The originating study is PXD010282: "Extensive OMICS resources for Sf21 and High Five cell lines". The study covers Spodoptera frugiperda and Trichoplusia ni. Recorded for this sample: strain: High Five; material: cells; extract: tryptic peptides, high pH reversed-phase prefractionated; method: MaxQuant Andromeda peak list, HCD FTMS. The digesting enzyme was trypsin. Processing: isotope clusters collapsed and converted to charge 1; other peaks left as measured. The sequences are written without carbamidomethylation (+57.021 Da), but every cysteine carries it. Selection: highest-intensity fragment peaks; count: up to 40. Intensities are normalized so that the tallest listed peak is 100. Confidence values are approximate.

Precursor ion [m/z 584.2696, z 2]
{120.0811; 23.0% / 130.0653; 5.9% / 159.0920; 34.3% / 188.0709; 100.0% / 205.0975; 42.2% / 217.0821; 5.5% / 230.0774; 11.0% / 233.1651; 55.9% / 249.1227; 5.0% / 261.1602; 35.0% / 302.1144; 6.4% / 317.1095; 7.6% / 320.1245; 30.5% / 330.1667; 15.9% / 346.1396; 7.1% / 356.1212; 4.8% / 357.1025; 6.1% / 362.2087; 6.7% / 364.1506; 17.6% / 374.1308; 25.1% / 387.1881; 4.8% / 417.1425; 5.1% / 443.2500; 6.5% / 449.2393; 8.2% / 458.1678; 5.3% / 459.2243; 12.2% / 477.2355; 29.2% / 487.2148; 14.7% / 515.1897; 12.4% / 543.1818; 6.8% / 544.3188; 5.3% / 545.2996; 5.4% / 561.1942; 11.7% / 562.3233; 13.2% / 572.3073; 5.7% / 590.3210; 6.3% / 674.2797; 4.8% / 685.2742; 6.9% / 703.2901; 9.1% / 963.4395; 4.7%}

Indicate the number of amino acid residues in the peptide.
The peptide has 10 residues.

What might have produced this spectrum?
LFTDLGSNDW - 0.99

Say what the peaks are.
233.1651 a2 | 205.0975 y1 | 261.1602 b2 | 159.0920 Imm-W | 320.1245 y2 | 477.2355 b4 | 374.1308 internal GSND | 120.0811 Imm-F | 364.1506 internal FTD | 330.1667 internal TDL | 562.3233 a5 | 459.2243 b4-18 | 561.1942 y5-17 | 230.0774 internal ND | 449.2393 a4 | 317.1095 internal SND | 346.1396 internal FTD-18 | 362.2087 b3 | 302.1144 y2-18 | 590.3210 b5 | 572.3073 b5-18 | 217.0821 internal TD | 417.1425 y3-17 | 249.1227 internal FT | 387.1881 internal TDLG | 674.2797 y6-17 | 963.4395 b9

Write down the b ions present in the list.
b2, b3, b4, b5 and b9.